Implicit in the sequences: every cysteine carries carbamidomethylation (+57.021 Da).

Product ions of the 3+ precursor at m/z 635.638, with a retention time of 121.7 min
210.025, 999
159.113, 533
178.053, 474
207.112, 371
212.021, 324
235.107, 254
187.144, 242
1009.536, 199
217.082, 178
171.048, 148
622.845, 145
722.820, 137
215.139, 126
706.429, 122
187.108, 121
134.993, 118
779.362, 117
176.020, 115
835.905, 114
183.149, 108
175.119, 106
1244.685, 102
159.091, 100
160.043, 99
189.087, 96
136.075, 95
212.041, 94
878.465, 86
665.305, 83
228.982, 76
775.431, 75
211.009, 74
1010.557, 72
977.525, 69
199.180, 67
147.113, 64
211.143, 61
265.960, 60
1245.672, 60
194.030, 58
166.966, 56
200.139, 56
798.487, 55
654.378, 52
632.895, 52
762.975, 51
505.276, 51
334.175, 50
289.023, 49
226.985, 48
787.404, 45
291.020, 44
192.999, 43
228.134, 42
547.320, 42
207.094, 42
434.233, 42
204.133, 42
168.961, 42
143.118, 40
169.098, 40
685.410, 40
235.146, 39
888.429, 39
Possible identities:
  SFLLDCCPHDILASTR - 99%
Theoretical neutral mass: 1903.8921 Da | Cleavages seen: 9 of 15 | Protein match: Putative RNA-binding protein Alsin2 (Alsin2, Q9VVI1) | Position in protein: 43-58 | Order not shown by the fragments: S1-F2, P8-H9, D10-I11, A13-T15
Ions assigned: 175.119 -> y1 | 207.112 -> a2 | 235.107 -> b2 | 434.233 -> y4 | 505.276 -> y9++ | 547.320 -> y5 | 665.305 -> y11++ | 722.820 -> y12++ | 775.431 -> y7 | 779.362 -> y13++ | 835.905 -> y14++ | 1009.536 -> y9

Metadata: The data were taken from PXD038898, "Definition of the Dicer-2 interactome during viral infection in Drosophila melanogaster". Sample origin: Drosophila melanogaster. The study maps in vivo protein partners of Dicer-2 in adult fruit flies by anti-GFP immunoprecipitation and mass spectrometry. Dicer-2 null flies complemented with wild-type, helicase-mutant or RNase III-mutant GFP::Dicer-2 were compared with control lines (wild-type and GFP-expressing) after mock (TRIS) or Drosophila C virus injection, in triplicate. Experimental condition: material: whole adult flies; extract: anti-GFP immunoprecipitate. Cleavage enzyme: trypsin. Run on Q Exactive.